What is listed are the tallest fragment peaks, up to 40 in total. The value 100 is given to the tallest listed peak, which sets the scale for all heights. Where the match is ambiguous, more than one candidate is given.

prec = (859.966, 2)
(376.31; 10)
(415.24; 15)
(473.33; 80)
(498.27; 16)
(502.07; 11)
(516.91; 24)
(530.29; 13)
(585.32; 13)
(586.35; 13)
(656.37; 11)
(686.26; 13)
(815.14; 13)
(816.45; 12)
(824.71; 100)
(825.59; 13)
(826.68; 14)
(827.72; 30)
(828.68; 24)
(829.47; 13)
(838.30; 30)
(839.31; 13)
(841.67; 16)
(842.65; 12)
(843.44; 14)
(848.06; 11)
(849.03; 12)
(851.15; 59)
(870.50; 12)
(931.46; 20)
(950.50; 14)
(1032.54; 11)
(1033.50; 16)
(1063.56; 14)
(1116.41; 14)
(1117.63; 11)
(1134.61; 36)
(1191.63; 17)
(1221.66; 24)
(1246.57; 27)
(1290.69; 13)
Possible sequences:
#1 [+229.1629]-GQLGTYTIASPPER [0.99]
Modifications: a TMT 6/10/11-plex tag on the N-terminus | Calculated monoisotopic mass: 1717.9202 Da | Bonds covered: 8 of 13 | Source protein: Dedicator of cytokinesis protein 7 (DOCK7, Q96N67) | Neutral mass: 1717.917 Da | Stretches of unproven order: G1-Q2, A9-S10, P11-R14
Peak annotations:
(376.31; 10) "y7-18(2+)"
(415.24; 15) "b2"
(473.33; 80) "unassigned"
(498.27; 16) "y4"
(502.07; 11) "unassigned"
(516.91; 24) "unassigned"
(530.29; 13) "unassigned"
(585.32; 13) "y5 or b4"
(586.35; 13) "unassigned"
(656.37; 11) "y6"
(686.26; 13) "b5"
(815.14; 13) "unassigned"
(816.45; 12) "unassigned"
(824.71; 100) "unassigned"
(825.59; 13) "unassigned"
(826.68; 14) "unassigned"
(827.72; 30) "unassigned"
(828.68; 24) "unassigned"
(829.47; 13) "unassigned"
(838.30; 30) "unassigned"
(839.31; 13) "unassigned"
(841.67; 16) "unassigned"
(842.65; 12) "unassigned"
(843.44; 14) "unassigned"
(848.06; 11) "unassigned"
(849.03; 12) "unassigned"
(851.15; 59) "parent-18(2+)"
(870.50; 12) "y8"
(931.46; 20) "unassigned"
(950.50; 14) "b7"
(1032.54; 11) "unassigned"
(1033.50; 16) "y9"
(1063.56; 14) "b8"
(1116.41; 14) "unassigned"
(1117.63; 11) "unassigned"
(1134.61; 36) "y10"
(1191.63; 17) "y11"
(1221.66; 24) "b10"
(1246.57; 27) "unassigned"
(1290.69; 13) "a11"

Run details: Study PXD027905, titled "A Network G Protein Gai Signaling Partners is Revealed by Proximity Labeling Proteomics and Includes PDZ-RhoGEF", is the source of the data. Species sampled: Homo sapiens. Digestion was done with trypsin. Fragmentation: CID; instrument: Orbitrap Fusion. Fragment masses are of low resolution, good to about 0.5 m/z.